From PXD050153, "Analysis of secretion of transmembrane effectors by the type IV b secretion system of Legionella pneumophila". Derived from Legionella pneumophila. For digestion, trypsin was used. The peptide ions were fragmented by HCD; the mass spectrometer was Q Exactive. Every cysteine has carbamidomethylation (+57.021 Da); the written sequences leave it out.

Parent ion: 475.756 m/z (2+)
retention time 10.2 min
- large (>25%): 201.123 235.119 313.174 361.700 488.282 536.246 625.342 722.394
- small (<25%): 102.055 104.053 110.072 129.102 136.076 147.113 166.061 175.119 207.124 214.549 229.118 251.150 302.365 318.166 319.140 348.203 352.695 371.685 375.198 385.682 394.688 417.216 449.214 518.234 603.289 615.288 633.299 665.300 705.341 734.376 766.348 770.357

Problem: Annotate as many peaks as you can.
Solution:
102.055: imm E
110.072: imm H
175.119: y1
201.123: a2
207.124: internal-PH-CO
229.118: b2
235.119: internal-PH
251.150: internal-HL
313.174: y5++
348.203: internal-PHL
352.695: y6-H2O++
361.700: y6++
375.198: y3
417.216: y7-H2O++
488.282: y4
625.342: y5
722.394: y6

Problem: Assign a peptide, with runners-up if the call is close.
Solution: {"VEPHLAER": "very high, 98%"}

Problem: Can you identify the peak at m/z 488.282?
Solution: The ion at m/z 488.282 is y4, corresponding to the last 4 residues (LAER), charge 1+.